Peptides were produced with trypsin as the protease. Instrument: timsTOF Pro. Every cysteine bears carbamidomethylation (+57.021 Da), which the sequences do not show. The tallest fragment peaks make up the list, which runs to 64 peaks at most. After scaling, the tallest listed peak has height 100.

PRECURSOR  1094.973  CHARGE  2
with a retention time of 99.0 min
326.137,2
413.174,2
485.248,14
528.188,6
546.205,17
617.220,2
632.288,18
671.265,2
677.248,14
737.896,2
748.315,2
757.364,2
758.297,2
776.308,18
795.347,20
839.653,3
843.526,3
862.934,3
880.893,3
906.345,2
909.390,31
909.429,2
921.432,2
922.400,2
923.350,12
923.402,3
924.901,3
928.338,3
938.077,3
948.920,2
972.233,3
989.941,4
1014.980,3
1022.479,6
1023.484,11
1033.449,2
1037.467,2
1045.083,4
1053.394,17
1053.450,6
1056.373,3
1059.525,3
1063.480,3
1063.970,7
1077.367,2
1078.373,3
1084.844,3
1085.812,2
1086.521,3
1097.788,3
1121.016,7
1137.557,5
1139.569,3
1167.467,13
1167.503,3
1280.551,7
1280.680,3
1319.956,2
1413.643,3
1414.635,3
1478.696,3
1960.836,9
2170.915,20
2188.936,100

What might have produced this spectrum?
  DLDSDMVM(ox)MLINYM(ox)YFR (strong)

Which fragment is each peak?
326.137 = b3-H2O, 413.174 = b4-H2O, 485.248 = y3, 528.188 = b5-H2O, 546.205 = b5, 632.288 = y4, 677.248 = b6, 748.315 = a7, 758.297 = b7-H2O, 776.308 = b7, 795.347 = y5, 909.390 = y6, 923.350 = b8, 923.402 = y14²⁺, 1022.479 = y7, 1037.467 = y16²⁺, 1167.467 = b10, 1280.551 = b11, 1413.643 = y10, 1414.635 = y10 iso1, 1960.836 = y15, 2188.936 = prec

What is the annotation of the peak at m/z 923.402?
Identity of m/z 923.402: y14²⁺ - the last 14 residues (SDMVMMLINYMYFR), charge 2+.

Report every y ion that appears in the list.
y3, y4, y5, y6, y7, y10, y14, y15 and y16.

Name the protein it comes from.
Alpha-1-antitrypsin homolog (LOC113121172, A0A6P6RNI1, Carassius auratus), residues 208 to 224; it is shared, with other genes numbering 4.

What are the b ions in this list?
b5, b6, b7, b8, b10 and b11.